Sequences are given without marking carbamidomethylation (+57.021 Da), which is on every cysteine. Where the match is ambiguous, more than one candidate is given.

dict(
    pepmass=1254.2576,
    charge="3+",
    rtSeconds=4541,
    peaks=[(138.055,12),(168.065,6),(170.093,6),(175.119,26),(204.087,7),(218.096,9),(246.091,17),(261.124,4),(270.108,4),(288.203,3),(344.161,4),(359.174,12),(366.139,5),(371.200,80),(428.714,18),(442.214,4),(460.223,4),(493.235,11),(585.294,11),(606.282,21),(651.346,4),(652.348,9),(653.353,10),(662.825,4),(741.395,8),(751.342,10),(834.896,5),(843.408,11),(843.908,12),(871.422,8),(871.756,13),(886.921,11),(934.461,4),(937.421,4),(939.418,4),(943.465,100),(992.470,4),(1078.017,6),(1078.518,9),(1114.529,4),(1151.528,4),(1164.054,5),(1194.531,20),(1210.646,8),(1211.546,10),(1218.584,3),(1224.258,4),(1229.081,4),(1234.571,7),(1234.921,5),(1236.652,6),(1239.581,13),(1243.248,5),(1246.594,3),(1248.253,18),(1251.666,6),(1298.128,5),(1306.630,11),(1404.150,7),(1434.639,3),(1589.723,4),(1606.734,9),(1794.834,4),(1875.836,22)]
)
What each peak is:
175.12 → y1
218.10 → a2
246.09 → b2
261.12 → internal PY
270.11 → internal PGD
288.20 → y2
359.17 → b3
371.20 → y5^2+
428.71 → y6^2+
442.21 → b4-H2O
460.22 → b4
493.24 → y7^2+
585.29 → y4
606.28 → y9^2+
662.83 → y10^2+
741.40 → y5
751.34 → b6
834.90 → y13-NH3^2+
843.41 → y13^2+
843.91 → y13^2+ isotope
886.92 → y14^2+
934.46 → y15-H2O^2+
937.42 → b7
943.47 → y15^2+
992.47 → y16-NH3^2+
1078.02 → y18^2+
1078.52 → y18^2+ isotope
1164.05 → y20^2+
1194.53 → y9-NH3
1248.25 → prec-H2O^3+
1298.13 → y22-NH3^2+
1306.63 → y22^2+
1404.15 → y24-NH3^2+
1434.64 → b11
1606.73 → b13
1875.84 → b16
Match: NMITQYWPDRETAPGDISPYTIPEEDRHCIR (99%)
Modified residues: only the fixed ones
Molecular formula: C163H246N46O53S2
Error: +2.7 ppm
Explained intensity: 74%
Cleavages seen: 19 of 30
Order taken from the database: N1-M2, Q5-Y6, P8-D9, R10-E11, T12-A13, P14-D16, P19-T21, P23-E24, H28-C29

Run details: The sample was taken from Homo sapiens. Sample conditions: material: bladder tissue; method: LC-MS/MS, Q Exactive HF. The protease used was trypsin. Spectra were acquired by HCD fragmentation.